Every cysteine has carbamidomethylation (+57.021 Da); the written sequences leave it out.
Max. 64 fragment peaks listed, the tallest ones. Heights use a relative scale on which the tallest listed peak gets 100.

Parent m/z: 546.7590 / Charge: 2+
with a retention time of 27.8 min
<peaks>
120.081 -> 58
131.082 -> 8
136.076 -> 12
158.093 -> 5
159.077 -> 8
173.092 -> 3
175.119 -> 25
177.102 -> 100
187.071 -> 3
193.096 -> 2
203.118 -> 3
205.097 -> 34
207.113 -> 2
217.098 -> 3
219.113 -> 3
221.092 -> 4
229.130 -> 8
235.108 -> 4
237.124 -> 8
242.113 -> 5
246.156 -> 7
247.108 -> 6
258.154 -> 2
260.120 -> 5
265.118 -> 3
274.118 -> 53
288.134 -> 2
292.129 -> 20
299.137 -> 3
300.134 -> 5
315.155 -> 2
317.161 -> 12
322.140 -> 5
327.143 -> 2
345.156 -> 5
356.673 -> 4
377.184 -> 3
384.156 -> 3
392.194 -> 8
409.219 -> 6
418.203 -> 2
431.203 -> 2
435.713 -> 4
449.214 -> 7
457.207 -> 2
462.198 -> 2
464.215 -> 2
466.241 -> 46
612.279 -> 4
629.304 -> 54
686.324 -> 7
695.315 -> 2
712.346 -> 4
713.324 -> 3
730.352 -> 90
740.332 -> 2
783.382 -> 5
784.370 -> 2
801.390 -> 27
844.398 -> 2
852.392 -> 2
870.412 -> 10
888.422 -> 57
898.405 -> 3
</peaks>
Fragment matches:
| m/z | ion |
|---|---|
| 175.119 | y1 +R |
| 246.156 | y2 +A |
| 409.219 | y3 +Y |
| 466.241 | y4 +G |
| 629.304 | y5 +Y |
| 315.155 | y5++ |
| 730.352 | y6 +T |
| 801.390 | y7 +A |
| 888.422 | y8 +S |
| 205.097 | b2 +GF |
| 292.129 | b3 +S |
| 464.215 | b5 +AT |
| 158.093 | y1-NH3 |
| 229.130 | y2-NH3 |
| 392.194 | y3-NH3 |
| 449.214 | y4-NH3 |
| 612.279 | y5-NH3 |
| 712.346 | y6-H2O |
| 713.324 | y6-NH3 |
| 356.673 | y6-H2O++ |
| 783.382 | y7-H2O |
| 870.412 | y8-H2O |
| 435.713 | y8-H2O++ |
| 274.118 | b3-H2O |
| 345.156 | b4-H2O |
| 177.102 | a2 |
| 131.082 | int(SA-CO) |
| 159.077 | int(SA) |
| 173.092 | int(AT) |
| 193.096 | int(YG-CO) |
| 207.113 | int(FS-CO) |
| 217.098 | int(FS-H2O) |
| 221.092 | int(YG) |
| 235.108 | int(FS) |
| 237.124 | int(TY-CO) |
| 247.108 | int(TY-H2O) |
| 265.118 | int(TY) |
| 322.140 | int(TYG) |
| 384.156 | int(YGY) |
| 120.081 | imm F |
| 136.076 | imm Y |
Putative peptide: GFSATYGYAR, very high
Molecular formula: C50H69N13O15 | Calculated mass: 1091.5036 Da | Share of listed intensity explained: 90% | Measured neutral mass: 1091.503 Da | Stretches of unproven order: G1-F2

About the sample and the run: The spectra were recorded with HCD fragmentation. Sample: chemically synthesised peptides.